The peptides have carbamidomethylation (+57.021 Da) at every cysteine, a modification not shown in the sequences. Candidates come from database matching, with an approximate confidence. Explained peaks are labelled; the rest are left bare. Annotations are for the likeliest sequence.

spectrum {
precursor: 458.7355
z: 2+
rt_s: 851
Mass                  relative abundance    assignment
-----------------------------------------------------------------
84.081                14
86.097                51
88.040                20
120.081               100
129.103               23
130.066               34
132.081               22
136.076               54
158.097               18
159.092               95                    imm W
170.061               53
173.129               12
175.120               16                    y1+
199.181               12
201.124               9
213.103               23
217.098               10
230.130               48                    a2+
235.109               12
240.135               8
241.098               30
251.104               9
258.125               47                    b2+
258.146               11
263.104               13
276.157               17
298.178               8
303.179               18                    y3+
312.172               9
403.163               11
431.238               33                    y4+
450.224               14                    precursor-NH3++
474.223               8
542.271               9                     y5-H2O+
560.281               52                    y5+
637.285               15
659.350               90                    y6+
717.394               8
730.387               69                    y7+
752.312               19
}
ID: WAVEQGAR (99%)
Calculated mass: 915.4563 Da | Explained intensity: 44% | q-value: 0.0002 | Precursor neutral mass: 915.456 Da

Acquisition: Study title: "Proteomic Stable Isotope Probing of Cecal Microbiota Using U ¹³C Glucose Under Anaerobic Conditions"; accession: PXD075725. The sample: organism: mouse cecal microbiota; treatment: 100% U-13C glucose labelling; medium: deoxygenated M9 medium with 0.3 g/L sodium thioglycolate; setting: anaerobic incubation. Digestion was done with trypsin. MS/MS on Orbitrap Fusion Lumos, fragmentation by HCD.